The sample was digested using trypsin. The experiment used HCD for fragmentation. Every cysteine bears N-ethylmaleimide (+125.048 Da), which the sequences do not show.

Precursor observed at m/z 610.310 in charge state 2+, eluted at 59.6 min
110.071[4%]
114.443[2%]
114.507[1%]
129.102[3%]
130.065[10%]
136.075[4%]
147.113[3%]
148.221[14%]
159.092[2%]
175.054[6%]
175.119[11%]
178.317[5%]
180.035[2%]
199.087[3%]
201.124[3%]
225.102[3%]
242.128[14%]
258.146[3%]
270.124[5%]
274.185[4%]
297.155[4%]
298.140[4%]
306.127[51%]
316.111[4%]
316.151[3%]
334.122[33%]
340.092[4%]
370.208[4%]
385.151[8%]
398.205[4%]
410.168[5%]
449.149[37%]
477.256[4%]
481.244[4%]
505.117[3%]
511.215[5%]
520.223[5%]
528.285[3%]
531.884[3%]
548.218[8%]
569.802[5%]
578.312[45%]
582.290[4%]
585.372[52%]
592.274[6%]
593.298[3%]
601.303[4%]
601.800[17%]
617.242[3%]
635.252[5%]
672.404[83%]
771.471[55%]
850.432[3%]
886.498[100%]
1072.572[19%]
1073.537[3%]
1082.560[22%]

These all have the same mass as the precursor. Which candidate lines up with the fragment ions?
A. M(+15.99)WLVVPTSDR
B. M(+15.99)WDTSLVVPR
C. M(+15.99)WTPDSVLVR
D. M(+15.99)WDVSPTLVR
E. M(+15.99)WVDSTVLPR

D. A count of matched b and y ions gives 4 for A, 6 for B, 5 for C, 11 for D and 8 for E.

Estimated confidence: near certain, 99%
Explained peaks: 886.498 -> y8, 672.404 -> y6, 771.471 -> y7, 585.372 -> y5, 306.127 -> a2, 578.312 -> precursor-CH4SO^2+, 449.149 -> b3, 334.122 -> b2, 1072.572 -> y9, 601.800 -> precursor-NH3^2+, 175.119 -> y1, 548.218 -> b4, 385.151 -> b3-CH4SO, 270.124 -> b2-CH4SO, 635.252 -> b5, 520.223 -> a4, 316.111 -> b2-H2O, 601.303 -> precursor-H2O^2+, 274.185 -> y2, 617.242 -> b5-H2O, 528.285 -> y9-NH3^2+, 159.092 -> imm. W